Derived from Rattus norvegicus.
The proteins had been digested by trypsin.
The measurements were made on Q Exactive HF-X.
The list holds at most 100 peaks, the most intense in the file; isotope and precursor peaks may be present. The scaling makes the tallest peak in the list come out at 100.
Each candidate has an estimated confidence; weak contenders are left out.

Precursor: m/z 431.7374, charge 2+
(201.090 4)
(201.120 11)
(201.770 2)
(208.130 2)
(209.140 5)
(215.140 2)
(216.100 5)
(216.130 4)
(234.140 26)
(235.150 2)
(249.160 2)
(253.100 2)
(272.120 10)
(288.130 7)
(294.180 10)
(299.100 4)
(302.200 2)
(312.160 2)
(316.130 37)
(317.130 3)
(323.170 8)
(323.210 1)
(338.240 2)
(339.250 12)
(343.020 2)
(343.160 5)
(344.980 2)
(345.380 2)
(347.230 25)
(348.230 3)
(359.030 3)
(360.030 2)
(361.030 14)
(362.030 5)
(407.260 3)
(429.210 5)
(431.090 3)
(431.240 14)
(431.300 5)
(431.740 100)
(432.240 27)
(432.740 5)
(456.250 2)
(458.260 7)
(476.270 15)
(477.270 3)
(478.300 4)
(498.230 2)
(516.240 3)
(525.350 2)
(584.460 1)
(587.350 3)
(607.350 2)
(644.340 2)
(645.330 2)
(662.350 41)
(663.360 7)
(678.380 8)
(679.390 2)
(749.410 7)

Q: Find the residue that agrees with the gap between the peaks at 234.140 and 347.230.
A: The residue matching the gap of 113.090 is leucine or isoleucine (L/I), residue mass 113.084.

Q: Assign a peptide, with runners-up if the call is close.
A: SLWEISK
Match probability: 0.85
Alternatives: another sequence or form - 0.15

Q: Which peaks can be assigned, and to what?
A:
201.120	b2
216.130	y2-H2O
234.140	y2
323.170	y5-NH3(2+)
347.230	y3
348.230	y3 13C
429.210	int LWE
458.260	y4-H2O
476.270	y4
477.270	y4 13C
498.230	b4-H2O
516.240	b4
644.340	y5-H2O
645.330	y5-NH3
662.350	y5

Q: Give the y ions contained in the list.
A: y2, y3, y4 and y5.

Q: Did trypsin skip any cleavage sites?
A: No.